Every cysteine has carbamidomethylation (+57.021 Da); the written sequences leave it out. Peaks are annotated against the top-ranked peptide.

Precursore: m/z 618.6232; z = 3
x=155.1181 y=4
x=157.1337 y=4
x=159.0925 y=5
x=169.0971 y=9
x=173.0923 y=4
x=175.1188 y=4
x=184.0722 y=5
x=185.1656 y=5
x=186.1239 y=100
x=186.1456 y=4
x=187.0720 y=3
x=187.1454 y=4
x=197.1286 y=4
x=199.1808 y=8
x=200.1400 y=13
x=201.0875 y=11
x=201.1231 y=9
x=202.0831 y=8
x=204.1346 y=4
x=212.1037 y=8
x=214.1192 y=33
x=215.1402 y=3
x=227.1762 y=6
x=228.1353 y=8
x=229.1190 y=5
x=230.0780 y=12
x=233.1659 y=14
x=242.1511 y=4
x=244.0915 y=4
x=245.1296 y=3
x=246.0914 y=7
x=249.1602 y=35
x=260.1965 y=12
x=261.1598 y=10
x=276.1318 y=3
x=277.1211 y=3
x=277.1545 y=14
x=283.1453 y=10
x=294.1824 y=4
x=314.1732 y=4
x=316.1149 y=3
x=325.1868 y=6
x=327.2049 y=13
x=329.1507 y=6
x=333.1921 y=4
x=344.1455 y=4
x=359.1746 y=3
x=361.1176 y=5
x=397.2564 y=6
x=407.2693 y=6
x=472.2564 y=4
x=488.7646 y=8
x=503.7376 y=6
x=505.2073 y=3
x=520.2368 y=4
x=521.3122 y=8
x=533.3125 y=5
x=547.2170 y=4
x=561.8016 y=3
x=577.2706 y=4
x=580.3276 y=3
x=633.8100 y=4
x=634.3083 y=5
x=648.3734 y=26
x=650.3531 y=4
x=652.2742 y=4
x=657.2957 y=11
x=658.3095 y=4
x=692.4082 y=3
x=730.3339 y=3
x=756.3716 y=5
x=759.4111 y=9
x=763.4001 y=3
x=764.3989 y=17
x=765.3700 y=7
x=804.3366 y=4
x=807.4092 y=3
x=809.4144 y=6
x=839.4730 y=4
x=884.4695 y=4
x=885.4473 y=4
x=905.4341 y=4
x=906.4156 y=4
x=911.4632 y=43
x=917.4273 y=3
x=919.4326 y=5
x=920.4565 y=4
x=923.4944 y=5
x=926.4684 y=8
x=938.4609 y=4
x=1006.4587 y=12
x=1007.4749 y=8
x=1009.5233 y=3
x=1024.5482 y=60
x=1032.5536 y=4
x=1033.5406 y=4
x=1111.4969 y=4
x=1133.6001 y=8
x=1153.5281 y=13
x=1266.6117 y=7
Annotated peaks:
  175.1188 y1
  520.2368 y4
  657.2957 y5
  329.1507 y5 2+
  756.3716 y6
  919.4326 y7
  1006.4587 y8
  503.7376 y8 2+
  1153.5281 y9
  577.2706 y9 2+
  1266.6117 y10
  633.8100 y10 2+
  230.0780 b2
  361.1176 b3
  917.4273 b8-H2O
  202.0831 a2
  634.3083 y10 2+ iso1
Best candidate: NDMNIIFSYVHESER
ID confidence: fairly high, 90%
PTMs: none
Elemental formula: C80H120N22O27S
Theoretical neutral mass: 1852.8414 Da
Likely co-fragmented peptide: ITHYCELEFESLWK, 3+, precursor 618.96. Ions: b2 215.1402, y2 333.1921, y4 533.3125, b6 804.3366, y6 809.4144, y7 938.4609

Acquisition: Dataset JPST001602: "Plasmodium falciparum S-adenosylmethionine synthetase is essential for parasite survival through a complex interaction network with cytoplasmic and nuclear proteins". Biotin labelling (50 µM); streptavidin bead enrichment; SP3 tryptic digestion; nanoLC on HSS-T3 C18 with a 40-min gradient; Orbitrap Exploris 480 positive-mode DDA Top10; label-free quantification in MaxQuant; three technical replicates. The sample: organism: Plasmodium falciparum; strain: NF54; extract: streptavidin pull-down of biotinylated proteins; method: nanoLC-MS/MS Orbitrap Exploris 480 DDA positive mode. enzyme=trypsin. Fragmented by HCD.